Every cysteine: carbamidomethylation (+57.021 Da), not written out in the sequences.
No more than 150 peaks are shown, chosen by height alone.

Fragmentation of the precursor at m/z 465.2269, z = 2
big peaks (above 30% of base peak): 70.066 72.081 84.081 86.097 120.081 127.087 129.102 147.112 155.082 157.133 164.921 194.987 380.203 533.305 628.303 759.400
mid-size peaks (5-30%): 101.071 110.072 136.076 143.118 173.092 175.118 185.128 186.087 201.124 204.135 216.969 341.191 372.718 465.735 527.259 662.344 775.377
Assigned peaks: y(1) (147.112) | y(3) (341.191) | y(5) (527.259) | y(6) (628.303) | y(7) (775.377) | b(2) (155.082) | y(1)-H2O (129.102) | a(2) (127.087) | imm P (70.066) | imm K-NH3 (84.081) | imm H (110.072) | imm F (120.081)
Leading candidate: GPFTGEGHK 0.99
Mods: none
Calculated mass: 928.4403 Da
Intensity explained: 49%
Bonds covered: 5 of 8
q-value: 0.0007
Residues whose order the peaks leave open: G1-P2, G5-E6, G7-H8

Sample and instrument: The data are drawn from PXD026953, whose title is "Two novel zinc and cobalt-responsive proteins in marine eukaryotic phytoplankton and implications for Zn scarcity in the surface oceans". Conditions of this sample: organism: Thalassiosira pseudonana; strain: CCMP1335; material: whole cells; treatment: zinc added (no cobalt); time: log phase; medium: EDTA-buffered trace metal seawater medium. The digest was prepared with trypsin. Tandem mass spectra were obtained on Q Exactive.